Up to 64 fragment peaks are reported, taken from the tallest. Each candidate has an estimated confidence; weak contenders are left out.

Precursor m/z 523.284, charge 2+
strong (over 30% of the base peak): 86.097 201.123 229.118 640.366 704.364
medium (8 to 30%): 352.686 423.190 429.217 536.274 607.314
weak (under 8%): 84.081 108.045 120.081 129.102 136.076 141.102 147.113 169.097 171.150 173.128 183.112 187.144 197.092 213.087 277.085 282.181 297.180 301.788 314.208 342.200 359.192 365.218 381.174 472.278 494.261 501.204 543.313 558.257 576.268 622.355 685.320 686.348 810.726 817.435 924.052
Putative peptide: DLIPAIM(+15.99)EK - 99%
Share of listed intensity explained: 92%; Bond coverage: 6 of 8; Source protein: Multicopper oxidase (SMACR_03042, A0A8S8ZTW7); Residues: 704-712; Species: Sordaria macrospora; Observed mass: 1044.553 Da; Order not fixed by the main ion series: D1-L2, M7-E8
Fragment ions: 704.364 y6 | 86.097 immonium L/I | 229.118 b2 | 201.123 a2 | 640.366 y6-CH4SO | 352.686 y6 2+ | 423.190 y3 | 607.314 y5 | 536.274 y4 | 429.217 internal PAIM(+15.99) | 359.192 y3-CH4SO | 169.097 internal PA | 342.200 b3 | 282.181 internal IPA | 472.278 y4-CH4SO | 558.257 internal PAIM(+15.99)E | 686.348 y6-H2O | 129.102 y1-H2O | 147.113 y1 | 141.102 internal PA-CO | 543.313 y5-CH4SO | 84.081 immonium K-NH3 | 277.085 internal M(+15.99)E | 314.208 a3

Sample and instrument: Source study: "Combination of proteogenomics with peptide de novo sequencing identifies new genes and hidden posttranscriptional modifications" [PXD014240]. The analysed material came from Sordaria macrospora. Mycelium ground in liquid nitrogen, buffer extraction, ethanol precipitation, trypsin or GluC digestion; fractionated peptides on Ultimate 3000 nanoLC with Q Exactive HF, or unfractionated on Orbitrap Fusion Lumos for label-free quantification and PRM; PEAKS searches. Recorded for this sample: strain: R19027 (wild type); genotype: wild type; genome: PRJNA391581; material: mycelium; time: 7 days; medium: BMM liquid medium; method: trypsin digestion, pH 8. The proteins had been digested by trypsin.